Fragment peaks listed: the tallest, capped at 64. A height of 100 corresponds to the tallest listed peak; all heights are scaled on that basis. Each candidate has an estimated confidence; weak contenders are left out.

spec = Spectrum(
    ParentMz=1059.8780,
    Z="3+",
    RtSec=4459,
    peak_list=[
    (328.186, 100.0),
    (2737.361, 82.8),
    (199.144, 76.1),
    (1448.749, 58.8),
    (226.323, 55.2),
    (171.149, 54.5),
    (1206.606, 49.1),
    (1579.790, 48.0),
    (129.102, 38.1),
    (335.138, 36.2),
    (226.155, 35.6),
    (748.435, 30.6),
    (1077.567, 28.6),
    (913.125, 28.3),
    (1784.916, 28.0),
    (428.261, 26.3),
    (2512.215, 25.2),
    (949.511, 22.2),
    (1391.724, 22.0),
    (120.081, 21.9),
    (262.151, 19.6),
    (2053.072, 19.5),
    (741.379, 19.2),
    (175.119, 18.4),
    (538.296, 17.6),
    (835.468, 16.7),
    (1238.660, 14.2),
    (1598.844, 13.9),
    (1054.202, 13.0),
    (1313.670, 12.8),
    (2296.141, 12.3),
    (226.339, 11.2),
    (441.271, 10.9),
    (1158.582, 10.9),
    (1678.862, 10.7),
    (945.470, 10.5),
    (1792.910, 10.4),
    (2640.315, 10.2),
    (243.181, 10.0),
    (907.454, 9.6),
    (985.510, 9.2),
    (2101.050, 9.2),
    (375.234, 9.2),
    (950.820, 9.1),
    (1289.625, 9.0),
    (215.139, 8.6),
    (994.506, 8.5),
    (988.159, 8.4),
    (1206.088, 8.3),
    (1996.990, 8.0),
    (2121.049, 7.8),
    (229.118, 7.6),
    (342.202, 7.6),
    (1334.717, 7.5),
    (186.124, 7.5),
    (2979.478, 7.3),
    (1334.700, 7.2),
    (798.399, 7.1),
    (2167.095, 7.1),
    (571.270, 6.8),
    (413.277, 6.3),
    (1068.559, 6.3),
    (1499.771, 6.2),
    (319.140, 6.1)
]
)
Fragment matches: y1 (175.119); y2 (262.151); y3 (375.234); y4 (538.296); y6 (748.435); y7 (835.468); y8 (949.511); y9 (1077.567); y10 (1206.606); y11 (1334.700); y12 (1391.724); y13 (1448.749); y14 (1579.790); y15 (1678.862); y16 (1792.910); y18 (1996.990); y20 (2167.095); y21 (2296.141); y22^2+ (1206.088); y23 (2512.215); y25 (2737.361); y26^3+ (950.820); y27 (2979.478); b2 (199.144); b3 (328.186); b4 (441.271); b10 (1068.559); b12 (1238.660); b14 (1499.771); b15 (1598.844); b20 (2101.050); b25 (2640.315); b9-NH3 (994.506); b14-H2O^2+ (741.379); a2 (171.149); a4 (413.277); parent-NH3^3+ (1054.202); int(GK) (186.124); int(PK) (226.155); int(VE) (229.118); int(GFN) (319.140); int(VEL) (342.202); int(PKTDE) (571.270); imm F (120.081)
Likeliest peptide: VVELPKTDEGLGFNVMGGKEQNSPIYISR (very strong, 99%)
Mods: none | Elemental formula: C140H225N37O45S | Calculated monoisotopic mass: 3176.6176 Da | Error: -1.7 ppm | Matched intensity: 73% | Bond coverage: 25 of 28 | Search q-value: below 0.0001 | Protein's organism: Rattus norvegicus | Precursor neutral mass: 3176.612 Da | Order taken from the database: P5-K6, P24-I25

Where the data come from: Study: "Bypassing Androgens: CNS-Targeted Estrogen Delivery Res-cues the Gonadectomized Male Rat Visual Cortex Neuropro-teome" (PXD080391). Source organism: Rattus norvegicus. Experimental condition: strain: Brown Norway; material: visual cortex. Cleaved with trypsin. The mass spectrometer was Orbitrap Exploris 480.